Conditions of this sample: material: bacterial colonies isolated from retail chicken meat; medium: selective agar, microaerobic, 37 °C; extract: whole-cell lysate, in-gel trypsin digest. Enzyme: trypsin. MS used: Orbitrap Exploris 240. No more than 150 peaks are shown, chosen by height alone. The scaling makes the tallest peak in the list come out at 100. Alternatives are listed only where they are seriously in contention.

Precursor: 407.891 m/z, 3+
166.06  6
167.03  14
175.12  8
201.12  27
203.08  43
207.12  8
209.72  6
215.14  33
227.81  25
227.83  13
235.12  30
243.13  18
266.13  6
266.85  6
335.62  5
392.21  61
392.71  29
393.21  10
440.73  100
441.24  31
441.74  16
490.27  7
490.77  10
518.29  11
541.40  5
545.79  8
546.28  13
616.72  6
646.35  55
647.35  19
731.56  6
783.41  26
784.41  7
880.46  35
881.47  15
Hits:
* IEVPHQELTR, 99%
Calculated mass: 1220.6513 Da
Neutral mass: 1220.651 Da
Labelled peaks:
y1 175.12
internal PH-CO 207.12
a2 215.14
internal PH 235.12
b2 243.13
internal HQ 266.13
y6 2+ 392.21
y6 2+ iso1 392.71
y6 2+ iso2 393.21
y7 2+ 440.73
y7 2+ iso1 441.24
y7 2+ iso2 441.74
y8 2+ 490.27
y4 518.29
y9-H2O 2+ 545.79
y5 646.35
y5 iso1 647.35
y6 783.41
y6 iso1 784.41
y7 880.46
y7 iso1 881.47